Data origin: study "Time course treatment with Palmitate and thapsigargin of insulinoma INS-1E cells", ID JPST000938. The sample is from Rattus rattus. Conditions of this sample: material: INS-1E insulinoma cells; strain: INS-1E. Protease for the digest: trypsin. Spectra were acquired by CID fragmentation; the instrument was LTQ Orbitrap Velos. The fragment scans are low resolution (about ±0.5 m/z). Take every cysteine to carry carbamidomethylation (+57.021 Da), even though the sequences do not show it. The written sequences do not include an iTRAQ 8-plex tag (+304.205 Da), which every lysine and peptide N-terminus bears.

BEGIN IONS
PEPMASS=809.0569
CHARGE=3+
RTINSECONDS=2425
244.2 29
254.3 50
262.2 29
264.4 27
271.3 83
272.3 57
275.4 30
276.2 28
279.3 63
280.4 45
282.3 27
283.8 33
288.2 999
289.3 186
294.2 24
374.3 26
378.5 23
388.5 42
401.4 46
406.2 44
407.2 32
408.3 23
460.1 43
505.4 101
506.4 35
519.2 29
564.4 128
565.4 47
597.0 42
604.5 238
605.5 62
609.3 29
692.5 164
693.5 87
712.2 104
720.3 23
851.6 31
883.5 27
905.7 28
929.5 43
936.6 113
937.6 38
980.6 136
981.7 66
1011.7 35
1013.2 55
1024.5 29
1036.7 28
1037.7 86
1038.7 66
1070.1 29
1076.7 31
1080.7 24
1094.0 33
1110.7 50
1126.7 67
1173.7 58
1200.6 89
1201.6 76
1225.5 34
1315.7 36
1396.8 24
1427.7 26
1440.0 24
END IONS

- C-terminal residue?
  Arginine (R)

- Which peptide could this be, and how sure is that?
  #1 TVVSCEGYDSSEDQYILR (0.99)

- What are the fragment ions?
  271.3: y2-NH3 | 288.2: y2 | 401.4: y3 | 406.2: b1 | 505.4: b2 | 506.4: b2 iso1 | 564.4: y4 | 565.4: y4 iso1 | 604.5: b3 | 605.5: b3 iso1 | 692.5: y5 | 693.5: y5 iso1 | 851.6: b5 | 936.6: y7 | 937.6: y7 iso1 | 980.6: b6 | 981.7: b6 iso1 | 1013.2: b15++ | 1037.7: b7 | 1038.7: b7 iso1 | 1110.7: y9 | 1200.6: b8 | 1201.6: b8 iso1 | 1315.7: b9

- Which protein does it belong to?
  Store-operated calcium entry-associated regulatory factor (Saraf, Q6AYN2, Rattus norvegicus), residues 111 to 128.

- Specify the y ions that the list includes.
  y2, y3, y4, y5, y7 and y9.

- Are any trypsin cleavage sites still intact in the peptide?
  None.